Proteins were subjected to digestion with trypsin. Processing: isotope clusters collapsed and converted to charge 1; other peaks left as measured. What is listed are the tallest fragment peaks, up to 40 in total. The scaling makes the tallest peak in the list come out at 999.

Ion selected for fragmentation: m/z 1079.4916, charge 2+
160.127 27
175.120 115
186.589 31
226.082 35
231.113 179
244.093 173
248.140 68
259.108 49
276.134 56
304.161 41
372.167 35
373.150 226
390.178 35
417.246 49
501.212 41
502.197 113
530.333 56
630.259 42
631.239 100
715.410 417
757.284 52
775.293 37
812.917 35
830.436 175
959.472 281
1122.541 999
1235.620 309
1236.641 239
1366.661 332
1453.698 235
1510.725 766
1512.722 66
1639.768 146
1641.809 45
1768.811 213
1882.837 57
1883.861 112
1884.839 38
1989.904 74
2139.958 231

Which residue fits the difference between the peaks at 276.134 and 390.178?
The spacing comes out at 114.044. That corresponds to asparagine (N), residue mass 114.043.

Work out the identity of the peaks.
y_1 +R at 175.120, y_2 +E at 304.161, y_3 +L at 417.246, y_4 +L at 530.333, y_6 +AN at 715.410, y_7 +D at 830.436, y_8 +E at 959.472, y_9 +Y at 1122.541, y_10 +I at 1235.620, y_11 +M at 1366.661, y_12 +S at 1453.698, y_13 +G at 1510.725, y_14 +E at 1639.768, y_15 +E at 1768.811, y_16 +N at 1882.837, b_2 +QF at 276.134, b_3 +N at 390.178, b_2-NH3 at 259.108, b_3-H2O at 372.167, b_3-NH3 at 373.150, b_4-H2O at 501.212, b_4-NH3 at 502.197, b_5-H2O at 630.259, b_5-NH3 at 631.239, b_7-NH3 at 775.293, a_2 at 248.140, int. NE-H2O at 226.082, int. NE at 244.093

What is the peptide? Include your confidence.
QFNEEGSMIYEDANLLER
Match probability: 0.99

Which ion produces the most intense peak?
m/z 1122.541, ion y_9, the last 9 residues (YEDANLLER), charge 1+.

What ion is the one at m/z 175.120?
m/z 175.120 is due to y_1, that is, the last residue (R), charge 1+.